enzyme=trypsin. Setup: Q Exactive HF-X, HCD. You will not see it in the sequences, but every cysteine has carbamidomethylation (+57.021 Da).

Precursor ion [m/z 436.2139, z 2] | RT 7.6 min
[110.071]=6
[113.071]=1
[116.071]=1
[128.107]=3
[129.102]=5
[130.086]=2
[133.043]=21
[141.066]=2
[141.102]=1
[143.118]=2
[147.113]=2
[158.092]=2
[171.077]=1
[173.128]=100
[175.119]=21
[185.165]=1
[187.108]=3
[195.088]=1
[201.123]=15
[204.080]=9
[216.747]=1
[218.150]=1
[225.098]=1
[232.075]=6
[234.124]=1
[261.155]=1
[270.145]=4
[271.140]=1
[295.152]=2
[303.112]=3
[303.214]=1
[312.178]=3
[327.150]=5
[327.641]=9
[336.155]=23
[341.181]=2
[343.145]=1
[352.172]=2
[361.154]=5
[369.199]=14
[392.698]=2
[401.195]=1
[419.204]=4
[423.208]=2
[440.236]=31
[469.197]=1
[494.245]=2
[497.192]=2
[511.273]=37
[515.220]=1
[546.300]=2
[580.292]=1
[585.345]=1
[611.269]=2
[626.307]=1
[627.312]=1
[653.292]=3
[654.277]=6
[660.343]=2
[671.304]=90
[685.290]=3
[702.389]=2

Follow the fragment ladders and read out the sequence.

Precursor m/z 436.2139, charge 2+, neutral mass 870.413 Da.

The y ions, taken from the C-terminus, build up from water plus a proton (19.018):
y1 175.119: +156.101 = R
y2 312.178: +137.059 = H
y3 369.199: +57.021 = G
y4 440.236: +71.037 = A
y5 511.273: +71.037 = A
y6 671.304: +160.031 = C(+57.02)
What remains between the final y ion and the whole peptide (MH+)? 200.12 = possibly L/I + S, or T + V (order not shown)

Starting from a proton (1.007), the b series reads from the N-terminus:
b2 201.123: +200.116 = possibly L/I + S, or T + V (order not shown)
b3 361.154: +160.031 = C(+57.02)

So far the sequence reads [gap 200.116]CAAGHR, with masses in place of the unread parts.

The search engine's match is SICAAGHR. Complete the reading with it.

- SI: calculated 200.116, observed 200.116
Calculated mass 870.413 Da; observed 870.413 Da.

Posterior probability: 99%
Assignments:
y1 +R: 175.119
y2 +H: 312.178
y3 +G: 369.199
y4 +A: 440.236
y5 +A: 511.273
y6 +C: 671.304
y6++: 336.155
y7++ +I: 392.698
b2 +SI: 201.123
b3 +C: 361.154
y1-NH3: 158.092
y2-NH3: 295.152
y3-NH3: 352.172
y4-NH3: 423.208
y5-NH3: 494.245
y6-NH3: 654.277
y6-NH3++: 327.641
b3-H2O: 343.145
a2: 173.128
int(GH): 195.088
int(CA-CO): 204.080
int(CA): 232.075
int(CAA): 303.112
immonium H: 110.071
immonium C(cam): 133.043